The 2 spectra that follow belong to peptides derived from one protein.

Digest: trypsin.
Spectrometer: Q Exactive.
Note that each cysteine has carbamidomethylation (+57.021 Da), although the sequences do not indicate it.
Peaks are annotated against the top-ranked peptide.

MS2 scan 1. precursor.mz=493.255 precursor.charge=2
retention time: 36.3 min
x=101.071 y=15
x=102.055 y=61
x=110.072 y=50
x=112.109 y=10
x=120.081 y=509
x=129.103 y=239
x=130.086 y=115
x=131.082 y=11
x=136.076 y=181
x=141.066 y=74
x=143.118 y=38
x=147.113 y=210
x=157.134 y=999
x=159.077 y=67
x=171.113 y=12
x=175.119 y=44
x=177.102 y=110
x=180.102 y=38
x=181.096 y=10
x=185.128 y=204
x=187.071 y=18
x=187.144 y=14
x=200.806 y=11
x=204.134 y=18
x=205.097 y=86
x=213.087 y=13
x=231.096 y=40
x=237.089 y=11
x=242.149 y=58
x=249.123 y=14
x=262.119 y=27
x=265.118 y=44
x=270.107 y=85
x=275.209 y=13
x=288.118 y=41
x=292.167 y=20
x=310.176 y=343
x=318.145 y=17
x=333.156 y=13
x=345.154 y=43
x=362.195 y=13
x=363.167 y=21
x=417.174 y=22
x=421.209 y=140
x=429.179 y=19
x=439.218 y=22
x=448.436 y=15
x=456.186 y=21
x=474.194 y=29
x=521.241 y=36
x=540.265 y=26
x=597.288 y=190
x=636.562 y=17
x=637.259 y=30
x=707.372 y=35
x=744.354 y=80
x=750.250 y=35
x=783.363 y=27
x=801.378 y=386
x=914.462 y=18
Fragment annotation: 147.113: y1 | 310.176: y2 | 439.218: y3 | 540.265: y4 | 597.288: y5 | 744.354: y6 | 801.378: y7 | 914.462: y8 | 185.128: b2 | 242.149: b3 | 129.103: y1-H2O | 130.086: y1-NH3 | 292.167: y2-H2O | 421.209: y3-H2O | 783.363: y7-H2O | 157.134: a2 | 131.082: int(GT-CO) | 141.066: int(GT-H2O) | 143.118: int(LG-CO) | 159.077: int(GT) | 171.113: int(LG) | 177.102: int(GF-CO) | 205.097: int(GF) | 213.087: int(TE-H2O) | 231.096: int(TE) | 262.119: int(GFG) | 270.107: int(GTE-H2O) | 288.118: int(GTE) | 363.167: int(GFGT) | 102.055: E immonium | 120.081: F immonium | 136.076: Y immonium
Proposed sequence: ALGFGTEYK [99%]

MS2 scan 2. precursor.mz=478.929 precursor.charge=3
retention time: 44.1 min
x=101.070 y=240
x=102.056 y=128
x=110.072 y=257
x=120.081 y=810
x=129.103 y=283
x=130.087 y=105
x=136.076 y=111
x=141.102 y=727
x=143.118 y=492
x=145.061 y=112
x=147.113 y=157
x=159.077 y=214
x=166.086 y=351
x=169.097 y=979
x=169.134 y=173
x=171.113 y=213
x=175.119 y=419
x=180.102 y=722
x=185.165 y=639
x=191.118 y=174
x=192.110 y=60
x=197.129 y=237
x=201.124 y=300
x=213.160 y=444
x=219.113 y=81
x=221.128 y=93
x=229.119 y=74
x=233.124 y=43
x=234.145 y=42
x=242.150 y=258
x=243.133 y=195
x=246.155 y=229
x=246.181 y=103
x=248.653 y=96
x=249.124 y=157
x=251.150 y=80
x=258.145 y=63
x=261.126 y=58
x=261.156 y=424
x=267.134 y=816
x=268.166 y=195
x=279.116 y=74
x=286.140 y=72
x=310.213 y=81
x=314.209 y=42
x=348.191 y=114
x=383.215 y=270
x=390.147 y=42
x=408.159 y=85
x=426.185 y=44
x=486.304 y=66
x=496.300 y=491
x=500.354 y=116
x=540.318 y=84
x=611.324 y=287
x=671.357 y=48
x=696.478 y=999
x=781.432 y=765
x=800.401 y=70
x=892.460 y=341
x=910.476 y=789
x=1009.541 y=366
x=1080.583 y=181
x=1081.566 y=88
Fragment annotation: 175.119: y1 | 246.155: y2 | 383.215: y3 | 192.110: y3 2+ | 496.300: y4 | 248.653: y4 2+ | 611.324: y5 | 781.432: y7 | 910.476: y8 | 1009.541: y9 | 1080.583: y10 | 145.061: b2 | 258.145: b3 | 892.460: y8-H2O | 268.166: int(GLP) | 286.140: int(VEG) | 102.056: E immonium | 110.072: H immonium
Proposed sequence: SGLPAVEGLDLHAR [99%]

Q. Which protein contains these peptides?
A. Major outer sheath protein (TPE_2758, S5ZXI9, Treponema pedis).

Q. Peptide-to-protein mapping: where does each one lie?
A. ALGFGTEYK (330-338), SGLPAVEGLDLHAR (404-417).

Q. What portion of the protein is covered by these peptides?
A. Covered: 23 of 553 residues = 4%.